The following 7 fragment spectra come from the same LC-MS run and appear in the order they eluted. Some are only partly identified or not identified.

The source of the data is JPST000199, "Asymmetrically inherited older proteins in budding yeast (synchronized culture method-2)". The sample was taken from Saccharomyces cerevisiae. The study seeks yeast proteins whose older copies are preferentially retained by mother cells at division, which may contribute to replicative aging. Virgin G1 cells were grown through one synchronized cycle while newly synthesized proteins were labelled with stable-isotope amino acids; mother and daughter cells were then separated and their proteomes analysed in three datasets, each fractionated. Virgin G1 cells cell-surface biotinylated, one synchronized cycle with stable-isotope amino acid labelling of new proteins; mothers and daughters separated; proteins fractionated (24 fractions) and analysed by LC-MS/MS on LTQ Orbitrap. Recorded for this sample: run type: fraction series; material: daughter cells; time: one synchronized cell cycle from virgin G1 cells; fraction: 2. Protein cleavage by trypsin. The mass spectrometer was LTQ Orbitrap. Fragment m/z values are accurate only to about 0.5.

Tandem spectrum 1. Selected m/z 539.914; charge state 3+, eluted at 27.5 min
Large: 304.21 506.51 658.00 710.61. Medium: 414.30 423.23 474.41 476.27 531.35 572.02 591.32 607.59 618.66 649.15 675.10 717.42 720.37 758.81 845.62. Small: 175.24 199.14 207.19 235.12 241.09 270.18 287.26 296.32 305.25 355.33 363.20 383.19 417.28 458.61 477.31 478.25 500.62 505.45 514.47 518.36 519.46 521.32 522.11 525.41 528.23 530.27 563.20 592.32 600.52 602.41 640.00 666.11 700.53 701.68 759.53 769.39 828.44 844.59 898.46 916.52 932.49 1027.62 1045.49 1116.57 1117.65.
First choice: TPAIKEEEEDGDER
P(correct): 0.99
Matched intensity: 60%
Interpreted peaks:
658.00  b(12)++
506.51  y(13)+++
710.61  y(12)++
304.21  y(2)
675.10  y(11)++
618.66  y(10)++
591.32  y(5)
572.02  b(10)++
758.81  y(13)++
476.27  y(4)
720.37  y(6)
514.47  b(9)++
199.14  b(2)
270.18  b(3)
175.24  y(1)
592.32  y(5) isotope
383.19  b(4)
898.46  b(8)
600.52  b(11)++
296.32  y(5)++
477.31  y(4) isotope
1027.62  b(9)
769.39  b(7)

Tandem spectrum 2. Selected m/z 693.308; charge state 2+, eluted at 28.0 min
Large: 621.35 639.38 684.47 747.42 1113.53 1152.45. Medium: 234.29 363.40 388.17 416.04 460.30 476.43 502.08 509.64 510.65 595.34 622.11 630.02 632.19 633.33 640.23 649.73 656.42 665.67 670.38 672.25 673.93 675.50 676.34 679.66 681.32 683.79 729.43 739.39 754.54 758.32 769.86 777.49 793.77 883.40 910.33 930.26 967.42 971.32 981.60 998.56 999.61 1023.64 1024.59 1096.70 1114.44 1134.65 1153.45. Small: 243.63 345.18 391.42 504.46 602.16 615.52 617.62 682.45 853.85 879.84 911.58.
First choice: SGKDDEDYIESK
P(correct): 0.99
Matched intensity: 59%
Interpreted peaks:
684.47  p-H2O++
1113.53  y(9)
639.38  y(5)
621.35  y(10)++
1152.45  b(10)
747.42  b(7)
1153.45  b(10) isotope
998.56  y(8)
1023.64  b(9)
1114.44  y(9) isotope
754.54  y(6)
632.19  b(6)
476.43  y(4)
729.43  b(7)-H2O
883.40  y(7)
999.61  y(8) isotope
234.29  y(2)
388.17  b(4)
1024.59  b(9) isotope
363.40  y(3)
1134.65  b(10)-H2O
633.33  b(6) isotope
910.33  b(8)
640.23  y(5) isotope
345.18  y(3)-H2O

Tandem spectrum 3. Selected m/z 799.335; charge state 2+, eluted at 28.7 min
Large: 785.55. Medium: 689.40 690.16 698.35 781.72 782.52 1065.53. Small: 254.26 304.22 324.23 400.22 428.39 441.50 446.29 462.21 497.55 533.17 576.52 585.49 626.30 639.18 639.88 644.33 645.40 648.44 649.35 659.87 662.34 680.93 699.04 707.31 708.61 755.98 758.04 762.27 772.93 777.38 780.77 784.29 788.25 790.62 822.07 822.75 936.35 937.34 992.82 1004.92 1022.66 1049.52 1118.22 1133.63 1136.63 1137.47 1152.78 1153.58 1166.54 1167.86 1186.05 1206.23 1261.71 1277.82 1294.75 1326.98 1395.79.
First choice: AMTQTENDMNSAER
P(correct): 0.99
Matched intensity: 25%
Interpreted peaks:
698.35  y(12)++
1065.53  y(9)
689.40  y(6)-H2O or y(12)-H2O++
1166.54  y(10)
790.62  p-H2O++
576.52  y(5)
462.21  y(4)
936.35  y(8)
707.31  y(6)
1022.66  b(9)
644.33  b(6)-H2O
1136.63  b(10)
937.34  y(8) isotope

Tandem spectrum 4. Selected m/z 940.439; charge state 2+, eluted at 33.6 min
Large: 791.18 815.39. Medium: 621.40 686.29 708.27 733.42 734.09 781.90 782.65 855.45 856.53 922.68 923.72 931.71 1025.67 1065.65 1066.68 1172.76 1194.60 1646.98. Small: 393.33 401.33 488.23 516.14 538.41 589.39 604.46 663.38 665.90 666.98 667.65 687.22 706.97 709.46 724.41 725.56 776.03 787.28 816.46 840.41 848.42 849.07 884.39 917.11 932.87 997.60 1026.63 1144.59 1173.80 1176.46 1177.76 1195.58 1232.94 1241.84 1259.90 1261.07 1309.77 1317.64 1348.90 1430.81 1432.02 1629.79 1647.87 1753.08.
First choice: IADDRDEPIFSGNSESK
P(correct): 0.99
Matched intensity: 74%
Interpreted peaks:
791.18  y(14)++
815.39  b(7)
1065.65  y(10)
733.42  y(13)++
1172.76  b(10)
686.29  b(6)
855.45  y(8)
1025.67  b(9)
1646.98  b(15)
708.27  y(7)
1194.60  y(11)
931.71  p-H2O++
856.53  y(8) isotope
781.90  y(14)-H2O++
1066.68  y(10) isotope
621.40  y(6)
1026.63  b(9) isotope
848.42  y(15)++
997.60  a(9)
884.39  y(16)++ or a(8)
816.46  b(7) isotope
1173.80  b(10) isotope
1195.58  y(11) isotope
687.22  b(6) isotope
1430.81  b(13)
1629.79  b(15)-NH3
1241.84  b(11)-H2O
1259.90  b(11)
1144.59  a(10)
604.46  y(6)-NH3
1309.77  y(12)
1647.87  b(15) isotope
1177.76  y(11)-NH3
1261.07  b(11) isotope
709.46  y(7) isotope

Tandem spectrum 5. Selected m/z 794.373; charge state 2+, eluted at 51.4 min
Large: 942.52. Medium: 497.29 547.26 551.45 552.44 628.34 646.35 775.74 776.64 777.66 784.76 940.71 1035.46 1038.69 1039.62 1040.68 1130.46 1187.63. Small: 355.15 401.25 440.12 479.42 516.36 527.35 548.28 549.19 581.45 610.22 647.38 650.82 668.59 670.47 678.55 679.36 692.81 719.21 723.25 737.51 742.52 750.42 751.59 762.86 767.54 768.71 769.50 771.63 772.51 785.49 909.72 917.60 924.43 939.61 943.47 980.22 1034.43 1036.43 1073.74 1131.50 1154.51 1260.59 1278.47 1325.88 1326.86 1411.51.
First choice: ETGIGGMPADSYVYK
P(correct): 0.99
Matched intensity: 42%
Interpreted peaks:
942.52  y(8)
628.34  b(7)-H2O
1187.63  y(11)
497.29  b(6)-H2O
646.35  b(7)
1130.46  y(10)
943.47  y(8) isotope
1073.74  y(9)
785.49  p-H2O++
647.38  b(7) isotope
650.82  y(12)++
1260.59  b(13)-H2O
1278.47  b(13)
924.43  y(8)-H2O
1131.50  y(10) isotope
440.12  b(5)-H2O
401.25  b(4)

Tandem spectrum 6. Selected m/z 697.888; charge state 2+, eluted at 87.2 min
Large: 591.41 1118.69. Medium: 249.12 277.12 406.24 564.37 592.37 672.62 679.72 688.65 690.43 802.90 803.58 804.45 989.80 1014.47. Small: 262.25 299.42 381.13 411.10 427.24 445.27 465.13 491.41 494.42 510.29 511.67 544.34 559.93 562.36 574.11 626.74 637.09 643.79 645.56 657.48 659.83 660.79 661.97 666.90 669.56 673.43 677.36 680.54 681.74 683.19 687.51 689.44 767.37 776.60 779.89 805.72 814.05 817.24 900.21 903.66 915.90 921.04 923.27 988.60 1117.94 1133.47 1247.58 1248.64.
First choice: unidentified

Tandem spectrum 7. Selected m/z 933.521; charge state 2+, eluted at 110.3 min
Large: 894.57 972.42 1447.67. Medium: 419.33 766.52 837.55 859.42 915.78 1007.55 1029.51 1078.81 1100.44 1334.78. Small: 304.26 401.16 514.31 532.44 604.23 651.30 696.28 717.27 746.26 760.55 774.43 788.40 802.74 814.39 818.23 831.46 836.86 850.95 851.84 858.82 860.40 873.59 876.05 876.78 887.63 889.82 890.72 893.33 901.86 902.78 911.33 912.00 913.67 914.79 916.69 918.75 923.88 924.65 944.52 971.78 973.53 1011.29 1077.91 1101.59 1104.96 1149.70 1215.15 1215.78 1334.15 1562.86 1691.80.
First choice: TSKSKVVELLTNGTNFK
P(correct): 0.85
Matched intensity: 45%
Interpreted peaks:
894.57  y(8)
972.42  b(9)
859.42  b(8)
1007.55  y(9)
766.52  y(14)-H2O++
1334.78  y(12)
532.44  b(5)
973.53  b(9) isotope
514.31  b(5)-H2O
860.40  b(8) isotope